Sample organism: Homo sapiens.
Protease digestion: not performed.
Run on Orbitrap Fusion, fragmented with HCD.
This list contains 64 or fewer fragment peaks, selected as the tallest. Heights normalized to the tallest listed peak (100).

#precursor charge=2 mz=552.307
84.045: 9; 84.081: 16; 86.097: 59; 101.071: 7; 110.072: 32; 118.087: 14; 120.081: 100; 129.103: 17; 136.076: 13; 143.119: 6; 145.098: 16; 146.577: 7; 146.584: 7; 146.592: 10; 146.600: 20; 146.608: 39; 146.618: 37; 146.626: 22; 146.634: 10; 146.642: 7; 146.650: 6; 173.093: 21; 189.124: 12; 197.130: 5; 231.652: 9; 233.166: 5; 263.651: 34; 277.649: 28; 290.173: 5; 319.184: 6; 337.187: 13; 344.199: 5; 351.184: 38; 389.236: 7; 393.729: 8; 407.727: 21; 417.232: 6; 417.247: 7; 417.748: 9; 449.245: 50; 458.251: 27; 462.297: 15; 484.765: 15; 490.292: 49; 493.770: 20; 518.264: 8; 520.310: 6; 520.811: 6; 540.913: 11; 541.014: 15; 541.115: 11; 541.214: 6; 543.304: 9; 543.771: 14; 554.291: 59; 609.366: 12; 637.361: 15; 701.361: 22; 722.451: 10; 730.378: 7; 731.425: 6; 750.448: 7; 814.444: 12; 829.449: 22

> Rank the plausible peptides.
* RM(ox)LHFLTAV [firm, 99%]

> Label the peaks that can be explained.
- 118.087: y1
- 189.124: y2
- 290.173: y3
- 344.199: y6(2+)
- 417.232: b3
- 554.291: b4
- 277.649: b4(2+)
- 701.361: b5
- 351.184: b5(2+)
- 814.444: b6
- 407.727: b6(2+)
- 458.251: b7(2+)
- 493.770: b8(2+)
- 490.292: b4-CH4SO
- 637.361: b5-CH4SO
- 750.448: b6-CH4SO
- 449.245: b7-H2O(2+)
- 484.765: b8-H2O(2+)
- 389.236: a3
- 520.310: precursor-CH4SO(2+)
- 543.304: precursor-H2O(2+)
- 145.098: internal TA-CO
- 173.093: internal TA
- 86.097: imm. L/I
- 110.072: imm. H
- 120.081: imm. F
- 520.811: precursor-CH4SO(2+)+i

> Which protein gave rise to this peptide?
Ataxin-2-like protein (ATXN2L, Q8WWM7), residues 122 to 130.

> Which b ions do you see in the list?
b3, b4, b5, b6, b7 and b8.

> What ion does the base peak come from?
m/z 120.081 = imm. F; the immonium ion of phenylalanine.